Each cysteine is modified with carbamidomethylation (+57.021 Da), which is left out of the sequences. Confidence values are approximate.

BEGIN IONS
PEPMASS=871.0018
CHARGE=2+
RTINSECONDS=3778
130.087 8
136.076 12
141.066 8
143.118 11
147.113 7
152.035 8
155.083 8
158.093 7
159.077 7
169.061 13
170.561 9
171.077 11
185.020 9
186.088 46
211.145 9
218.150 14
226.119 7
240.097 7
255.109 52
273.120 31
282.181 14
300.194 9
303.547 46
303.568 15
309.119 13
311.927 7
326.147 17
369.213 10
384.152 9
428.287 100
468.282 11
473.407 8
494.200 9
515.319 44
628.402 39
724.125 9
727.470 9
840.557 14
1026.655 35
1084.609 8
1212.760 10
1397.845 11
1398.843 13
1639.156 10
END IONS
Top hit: GQSAGGASVSVLVLSPLAK
ID confidence: 0.99
Theoretical neutral mass: 1739.9781 Da
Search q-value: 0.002
Protein match: Carboxylic ester hydrolase (LOC100050685, A0A9L0SFT5)
Location: 220-238
Precursor neutral mass: 1739.989 Da
Termini: one end was not made by the enzyme
Stretches of unproven order: G1-Q2, G5-A7, S8-V9, S10-V11, P16-L17
Peak assignments:
y_1-NH3: 130.087
int(SA-H2O): 141.066
y_1: 147.113
a_2: 158.093
int(SA): 159.077
b_2-NH3: 169.061
b_2: 186.088
int(PL): 211.145
y_2: 218.150
b_3-H2O: 255.109
b_3: 273.120
int(PLA): 282.181
int(SVL): 300.194
b_4-H2O: 326.147
int(SPLA): 369.213
b_5-NH3: 384.152
y_4: 428.287
y_5: 515.319
y_6: 628.402
y_7: 727.470
y_8: 840.557
y_10: 1026.655
y_12: 1212.760
y_15: 1397.845
y_15 iso1: 1398.843

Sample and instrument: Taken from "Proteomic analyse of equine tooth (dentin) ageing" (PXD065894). Sample organism: Equus caballus. The sample: material: dentin. The proteins underwent trypsin digestion. The measurements were made on Q Exactive HF.